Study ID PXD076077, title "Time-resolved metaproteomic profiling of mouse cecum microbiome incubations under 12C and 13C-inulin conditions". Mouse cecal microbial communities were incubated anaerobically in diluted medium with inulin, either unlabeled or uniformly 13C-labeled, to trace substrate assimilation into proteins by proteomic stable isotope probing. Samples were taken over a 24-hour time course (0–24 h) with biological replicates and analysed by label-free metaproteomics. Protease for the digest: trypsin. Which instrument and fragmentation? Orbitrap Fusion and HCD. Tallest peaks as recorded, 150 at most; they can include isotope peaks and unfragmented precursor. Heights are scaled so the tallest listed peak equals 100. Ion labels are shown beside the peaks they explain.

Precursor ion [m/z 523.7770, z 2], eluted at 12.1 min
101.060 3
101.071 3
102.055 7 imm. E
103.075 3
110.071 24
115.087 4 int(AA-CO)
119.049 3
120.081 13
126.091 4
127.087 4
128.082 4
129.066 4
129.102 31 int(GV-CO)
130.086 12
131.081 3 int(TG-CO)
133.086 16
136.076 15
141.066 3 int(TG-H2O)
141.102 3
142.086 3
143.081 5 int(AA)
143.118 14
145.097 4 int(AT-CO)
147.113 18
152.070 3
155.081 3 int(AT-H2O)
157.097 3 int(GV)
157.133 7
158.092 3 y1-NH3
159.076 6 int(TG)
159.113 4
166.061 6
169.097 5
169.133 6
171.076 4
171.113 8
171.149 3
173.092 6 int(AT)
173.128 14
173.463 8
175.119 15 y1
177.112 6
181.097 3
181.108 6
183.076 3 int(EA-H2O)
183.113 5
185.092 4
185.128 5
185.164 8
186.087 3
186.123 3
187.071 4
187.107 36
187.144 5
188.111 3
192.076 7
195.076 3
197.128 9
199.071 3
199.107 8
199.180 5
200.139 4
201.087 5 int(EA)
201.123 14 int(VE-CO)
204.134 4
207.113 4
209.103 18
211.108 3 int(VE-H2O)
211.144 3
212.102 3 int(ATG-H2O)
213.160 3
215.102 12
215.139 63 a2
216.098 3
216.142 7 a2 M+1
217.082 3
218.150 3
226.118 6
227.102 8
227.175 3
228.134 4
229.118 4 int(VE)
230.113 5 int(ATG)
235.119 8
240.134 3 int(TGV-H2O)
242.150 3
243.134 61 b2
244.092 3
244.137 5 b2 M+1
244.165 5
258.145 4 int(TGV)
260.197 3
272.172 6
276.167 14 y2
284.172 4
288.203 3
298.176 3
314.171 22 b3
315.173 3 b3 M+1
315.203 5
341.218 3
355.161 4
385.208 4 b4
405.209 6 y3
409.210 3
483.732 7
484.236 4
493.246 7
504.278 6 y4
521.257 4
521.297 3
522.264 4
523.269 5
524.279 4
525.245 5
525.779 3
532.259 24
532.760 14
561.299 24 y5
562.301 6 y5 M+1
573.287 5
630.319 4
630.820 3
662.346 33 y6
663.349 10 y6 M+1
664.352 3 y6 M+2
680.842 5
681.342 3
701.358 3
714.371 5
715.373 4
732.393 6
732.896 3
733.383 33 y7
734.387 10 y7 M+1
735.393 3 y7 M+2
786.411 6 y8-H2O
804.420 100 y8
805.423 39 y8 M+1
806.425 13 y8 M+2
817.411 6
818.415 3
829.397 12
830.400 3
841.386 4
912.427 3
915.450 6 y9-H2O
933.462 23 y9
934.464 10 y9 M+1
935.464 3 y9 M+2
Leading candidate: IEAATGVETR
Confidence: very strong, 99%
Modifications: none
Precursor error: -0.9 ppm
Share of listed intensity explained: 51%
Bond coverage: 9 of 9